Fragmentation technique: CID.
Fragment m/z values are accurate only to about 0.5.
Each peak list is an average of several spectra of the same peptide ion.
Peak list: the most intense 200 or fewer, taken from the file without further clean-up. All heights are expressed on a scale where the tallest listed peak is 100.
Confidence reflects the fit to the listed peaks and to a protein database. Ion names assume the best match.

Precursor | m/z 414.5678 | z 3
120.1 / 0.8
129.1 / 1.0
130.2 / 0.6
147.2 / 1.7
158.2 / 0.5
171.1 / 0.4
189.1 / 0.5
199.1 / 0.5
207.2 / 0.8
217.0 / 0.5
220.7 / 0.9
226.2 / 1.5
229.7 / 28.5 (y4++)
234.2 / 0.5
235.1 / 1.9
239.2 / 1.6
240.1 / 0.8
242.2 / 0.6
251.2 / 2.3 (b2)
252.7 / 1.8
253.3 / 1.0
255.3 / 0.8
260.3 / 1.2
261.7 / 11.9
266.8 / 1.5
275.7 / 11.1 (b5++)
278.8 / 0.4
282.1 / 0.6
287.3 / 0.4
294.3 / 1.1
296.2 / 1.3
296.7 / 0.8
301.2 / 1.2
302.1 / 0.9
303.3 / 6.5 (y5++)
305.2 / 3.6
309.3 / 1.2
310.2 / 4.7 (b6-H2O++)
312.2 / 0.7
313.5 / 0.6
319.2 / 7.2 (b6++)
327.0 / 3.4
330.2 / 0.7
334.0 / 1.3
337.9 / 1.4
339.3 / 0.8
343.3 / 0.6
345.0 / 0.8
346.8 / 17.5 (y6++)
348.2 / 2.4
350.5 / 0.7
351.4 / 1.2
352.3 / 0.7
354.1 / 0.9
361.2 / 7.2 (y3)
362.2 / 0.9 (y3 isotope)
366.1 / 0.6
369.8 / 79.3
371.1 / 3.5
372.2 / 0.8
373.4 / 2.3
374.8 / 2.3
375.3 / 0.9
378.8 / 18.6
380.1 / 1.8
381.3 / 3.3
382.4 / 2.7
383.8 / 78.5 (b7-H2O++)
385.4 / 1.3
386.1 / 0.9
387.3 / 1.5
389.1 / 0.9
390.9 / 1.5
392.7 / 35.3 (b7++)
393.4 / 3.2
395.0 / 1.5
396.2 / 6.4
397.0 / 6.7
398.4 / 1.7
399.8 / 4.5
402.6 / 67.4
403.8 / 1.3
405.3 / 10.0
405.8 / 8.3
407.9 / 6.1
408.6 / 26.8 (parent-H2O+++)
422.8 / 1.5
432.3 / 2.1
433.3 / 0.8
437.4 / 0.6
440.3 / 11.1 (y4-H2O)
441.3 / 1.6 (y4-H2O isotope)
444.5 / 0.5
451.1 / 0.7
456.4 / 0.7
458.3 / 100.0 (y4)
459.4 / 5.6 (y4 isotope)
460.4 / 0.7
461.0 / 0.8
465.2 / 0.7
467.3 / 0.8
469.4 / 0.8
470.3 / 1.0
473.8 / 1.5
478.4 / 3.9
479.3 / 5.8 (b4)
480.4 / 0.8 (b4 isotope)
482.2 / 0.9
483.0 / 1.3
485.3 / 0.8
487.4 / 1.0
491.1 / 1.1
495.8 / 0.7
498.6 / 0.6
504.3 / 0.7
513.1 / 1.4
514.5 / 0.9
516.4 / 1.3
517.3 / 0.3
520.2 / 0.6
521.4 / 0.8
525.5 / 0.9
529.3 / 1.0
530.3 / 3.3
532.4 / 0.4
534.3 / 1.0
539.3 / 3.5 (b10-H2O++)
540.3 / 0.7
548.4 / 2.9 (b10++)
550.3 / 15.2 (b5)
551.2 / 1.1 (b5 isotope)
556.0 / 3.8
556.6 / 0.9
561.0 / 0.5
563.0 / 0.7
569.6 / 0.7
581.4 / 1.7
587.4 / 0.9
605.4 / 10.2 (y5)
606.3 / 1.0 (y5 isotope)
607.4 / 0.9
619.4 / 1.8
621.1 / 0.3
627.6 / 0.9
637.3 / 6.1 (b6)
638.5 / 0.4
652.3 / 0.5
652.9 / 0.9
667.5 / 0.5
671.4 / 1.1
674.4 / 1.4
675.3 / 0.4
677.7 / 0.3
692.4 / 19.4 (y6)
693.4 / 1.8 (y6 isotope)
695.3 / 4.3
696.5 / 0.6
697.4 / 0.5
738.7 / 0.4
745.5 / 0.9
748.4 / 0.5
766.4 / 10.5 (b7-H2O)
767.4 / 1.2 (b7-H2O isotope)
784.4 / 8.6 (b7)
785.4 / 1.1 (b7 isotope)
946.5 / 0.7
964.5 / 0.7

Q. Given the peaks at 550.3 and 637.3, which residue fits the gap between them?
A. The spacing comes out at 87.0. That corresponds to serine (S), residue mass 87.0.

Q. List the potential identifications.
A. LHEVASFPTIK
Chance of being right: 0.99

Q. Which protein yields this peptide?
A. Protein disulfide-isomerase C17H9.14c (SPAC17H9.14c, O13811), residues 209 to 219.

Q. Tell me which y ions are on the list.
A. y3, y4, y5 and y6.